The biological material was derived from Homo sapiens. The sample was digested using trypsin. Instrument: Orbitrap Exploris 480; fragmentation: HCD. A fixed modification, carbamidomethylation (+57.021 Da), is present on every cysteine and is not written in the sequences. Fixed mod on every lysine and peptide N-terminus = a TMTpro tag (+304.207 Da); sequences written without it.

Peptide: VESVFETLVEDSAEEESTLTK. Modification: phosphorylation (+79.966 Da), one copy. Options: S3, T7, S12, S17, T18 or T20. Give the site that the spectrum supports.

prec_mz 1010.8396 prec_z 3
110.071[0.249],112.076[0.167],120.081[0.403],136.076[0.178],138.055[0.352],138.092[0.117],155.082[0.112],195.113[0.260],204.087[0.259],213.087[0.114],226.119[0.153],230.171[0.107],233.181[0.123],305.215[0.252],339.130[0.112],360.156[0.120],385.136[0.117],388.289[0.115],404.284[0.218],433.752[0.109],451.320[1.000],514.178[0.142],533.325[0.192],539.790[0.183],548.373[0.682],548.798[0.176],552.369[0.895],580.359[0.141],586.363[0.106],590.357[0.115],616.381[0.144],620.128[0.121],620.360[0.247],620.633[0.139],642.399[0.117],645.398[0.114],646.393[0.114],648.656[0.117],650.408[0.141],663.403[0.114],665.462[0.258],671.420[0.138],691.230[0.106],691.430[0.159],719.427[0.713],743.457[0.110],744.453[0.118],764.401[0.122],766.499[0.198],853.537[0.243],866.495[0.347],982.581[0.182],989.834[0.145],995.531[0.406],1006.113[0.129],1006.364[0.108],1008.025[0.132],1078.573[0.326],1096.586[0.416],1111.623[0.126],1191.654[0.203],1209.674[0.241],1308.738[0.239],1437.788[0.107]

What is seen for b_7+ at 1096.586, b_8+ at 1209.674 and b_9+ at 1308.738 fits S12 and does not fit T7. For y_5+ at 853.537, y_6+ at 982.581 and y_7+ at 1111.623, S12 gives a match and placement on S17 gives none. Evidence: y_4+ at 766.499, y_5+ at 853.537 and y_6+ at 982.581. Fits S12. Does not fit T18. Site: S12. Peptide: VESVFETLVEDS(ph)AEEESTLTK.

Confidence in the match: 99%
Identified fragments:
mz,ion
451.320,y_1+ +K
552.369,y_2+ +T
665.462,y_3+ +L
766.499,y_4+ +T
853.537,y_5+ +S
982.581,y_6+ +E
1111.623,y_7+ +E
404.284,b_1+ +V
533.325,b_2+ +E
620.360,b_3+ +S
719.427,b_4+ +V
866.495,b_5+ +F
995.531,b_6+ +E
1096.586,b_7+ +T
1209.674,b_8+ +L
1308.738,b_9+ +V
1437.788,b_10+ +E
1078.573,b_7-H2O+
1191.654,b_8-H2O+
691.430,a_4+
120.081,imm(F)
305.215,intact tag